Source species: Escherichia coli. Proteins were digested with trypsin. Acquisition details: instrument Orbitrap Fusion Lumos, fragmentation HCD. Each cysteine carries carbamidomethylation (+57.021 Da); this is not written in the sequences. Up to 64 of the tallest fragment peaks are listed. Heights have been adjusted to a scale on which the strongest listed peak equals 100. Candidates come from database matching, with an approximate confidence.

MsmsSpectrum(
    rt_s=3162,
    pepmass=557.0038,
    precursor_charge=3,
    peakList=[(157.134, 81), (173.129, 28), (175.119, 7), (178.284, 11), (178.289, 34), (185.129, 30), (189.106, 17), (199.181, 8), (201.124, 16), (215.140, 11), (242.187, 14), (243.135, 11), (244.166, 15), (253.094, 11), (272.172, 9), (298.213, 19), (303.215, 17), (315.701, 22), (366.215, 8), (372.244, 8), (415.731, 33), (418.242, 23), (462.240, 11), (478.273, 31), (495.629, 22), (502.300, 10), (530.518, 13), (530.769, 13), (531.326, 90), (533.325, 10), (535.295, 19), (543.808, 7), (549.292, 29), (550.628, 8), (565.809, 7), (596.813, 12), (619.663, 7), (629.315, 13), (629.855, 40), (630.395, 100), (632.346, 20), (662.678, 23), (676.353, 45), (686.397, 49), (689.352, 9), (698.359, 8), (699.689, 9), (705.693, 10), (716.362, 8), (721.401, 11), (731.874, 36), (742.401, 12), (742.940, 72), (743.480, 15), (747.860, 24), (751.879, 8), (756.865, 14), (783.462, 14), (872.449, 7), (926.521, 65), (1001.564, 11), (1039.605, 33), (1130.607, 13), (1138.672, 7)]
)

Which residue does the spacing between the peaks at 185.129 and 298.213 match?
The residue mass of leucine or isoleucine (L/I) is 113.084, which matches the gap of 113.084.

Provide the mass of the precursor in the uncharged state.
1667.990 Da, from (m/z − 1.00728) × 3.

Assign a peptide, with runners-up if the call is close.
ALLLKEDE[Methyl]IVIDRK (90%)

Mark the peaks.
  303.22 y2
  418.24 y3
  531.33 y4
  630.40 y5
  315.70 y5++
  743.48 y6
  372.24 y6++
  1001.56 y8
  1130.61 y9
  565.81 y9++
  629.86 y10++
  686.40 y11++
  742.94 y12++
  495.63 y12+++
  533.33 y13+++
  185.13 b2
  298.21 b3
  783.46 b7
  926.52 b8
  1039.61 b9
  1138.67 b10
  157.13 a2
  242.19 int LK